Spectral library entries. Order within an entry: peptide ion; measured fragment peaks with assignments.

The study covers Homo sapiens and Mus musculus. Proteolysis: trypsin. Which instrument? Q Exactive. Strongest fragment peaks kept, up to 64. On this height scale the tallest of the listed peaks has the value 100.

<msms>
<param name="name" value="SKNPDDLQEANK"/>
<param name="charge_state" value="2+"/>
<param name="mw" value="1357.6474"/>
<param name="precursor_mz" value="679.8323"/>
<productMz>129.102 1029.481 216.134 671.317 670.825 330.177 110.072 1143.527 664.996 147.113 673.315 627.980 665.327 175.119 673.641 271.141 674.338 670.334 639.783 240.134 198.124 639.287 312.168 1126.496 261.156 251.151 657.798 658.310 817.398 648.767 881.388 239.114 559.319 226.120 369.177 311.173 275.208 932.432 592.787 628.310 609.308 208.108 665.657 668.337 130.086 332.194 244.129 662.325 313.152 112.998 633.779 258.144 181.097 425.006 127.060 217.950 141.651 166.062 112.051 123.830 169.099</productMz>
<ab>100 65 58 53 46 34 27 25 23 18 17 16 16 15 14 13 12 12 11 10 10 10 9 9 9 8 8 8 8 8 7 7 7 7 7 7 6 6 6 6 6 6 6 6 6 6 6 6 6 6 6 5 5 5 5 5 5 5 5 5 5</ab>
<label>"y1-H2O" "y9" "b2" "parent-NH3²⁺" "parent-H2O²⁺" "b3" "" "y10" "" "y1" "" "" "" "" "" "" "" "" "" "" "b2-H2O" "" "b3-H2O" "y10-NH3" "y2" "" "" "" "y7" "" "" "" "" "" "" "" "" "y8" "" "" "" "" "" "" "y1-NH3" "y3" "y2-NH3" "" "b3-NH3" "" "" "" "" "" "" "" "" "" "" "" ""</label>
</msms>
Certainty: 99%

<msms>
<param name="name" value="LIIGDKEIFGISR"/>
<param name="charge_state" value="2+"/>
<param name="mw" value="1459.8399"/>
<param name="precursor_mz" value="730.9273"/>
<productMz>617.842 199.180 227.175 1121.594 1234.678 129.102 821.450 692.409 579.325 120.081 949.546 175.119 561.297 674.386 136.075 110.072 147.113 1064.575 432.257 173.128 189.087 201.123 262.150 475.277 130.086 272.172 286.139 448.275 226.118 144.065 183.149 543.277 656.364 159.092 197.128 283.140 856.506 102.055 217.082 414.236 169.134 721.931 101.071 342.203 244.129 690.343 171.113 104.053 532.789 301.152 227.102 215.138 879.448 803.443 1019.513 245.126 769.451 709.433 228.133 609.337 1243.651 185.165 340.260 246.091</productMz>
<ab>100 83 68 63 50 47 34 26 24 22 22 22 22 19 17 15 14 13 13 11 10 10 9 8 8 7 7 7 7 7 7 7 6 6 6 6 6 6 6 6 6 6 6 6 5 5 5 5 5 5 5 5 5 5 4 4 4 4 4 4 4 4 4 4</ab>
<label>"y11²⁺" "a2" "b2" "y10" "y11" "" "y7" "y6" "y5" "Imm-F" "y8" "y1" "y10²⁺" "y12²⁺" "" "" "" "y9" "y4" "internal-IS-CO" "" "internal-IS" "y2" "y8²⁺" "" "" "internal-IGD" "" "" "" "" "" "" "" "" "" "" "Imm-E" "" "internal-IGDK" "" "" "" "" "internal-DK" "" "internal-IG" "" "y9²⁺" "internal-GDK" "" "" "" "y7-H2O" "" "y2-NH3" "b7" "" "" "" "" "" "b3" ""</label>
</msms>
Certainty: 99%

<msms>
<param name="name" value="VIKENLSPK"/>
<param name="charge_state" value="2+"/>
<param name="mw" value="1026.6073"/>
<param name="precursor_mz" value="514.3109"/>
<productMz>129.102 185.165 86.097 84.081 110.071 815.461 72.081 408.234 585.309 244.165 687.368 147.113 123.044 130.086 464.776 175.120 87.056 213.160 74.061 195.088 331.125 136.075 776.394 572.302 251.150 223.155 187.108 301.129 331.195 84.045 505.254 120.081 85.102 201.124 558.327 217.082 203.103 104.053 102.056 101.071 399.723 175.104 226.154 890.458 657.355 812.442 200.139 429.688 187.143 240.134 768.369 378.205 824.385 101.108 658.347 889.475 928.538 242.187 444.205 377.706 258.145 777.385 166.061 185.092</productMz>
<ab>100 69 63 55 52 47 42 39 28 25 20 19 18 17 16 14 13 13 12 11 9 9 9 9 9 9 8 8 8 7 7 7 7 7 7 7 6 6 6 6 6 5 5 5 5 5 5 5 5 5 5 4 4 4 4 4 4 4 4 4 4 4 4 4</ab>
<label>"y1-H2O" "a2" "Imm-L/I" "Imm-K-NH3" "" "y7" "Imm-V" "y7²⁺" "" "y2" "y6" "y1" "" "y1-NH3" "y8²⁺" "" "Imm-N" "b2" "" "" "" "" "" "" "" "" "" "" "y3" "Imm-E-H2O" "" "" "" "internal-LS" "y5" "" "" "" "Imm-E" "" "y7-NH3²⁺" "" "y2-H2O" "" "" "" "" "" "" "internal-KE-H2O" "" "" "" "Imm-K" "" "" "y8" "internal-IK" "internal-ENLS" "" "internal-KE" "" "" "internal-SP"</label>
</msms>
Certainty: 99%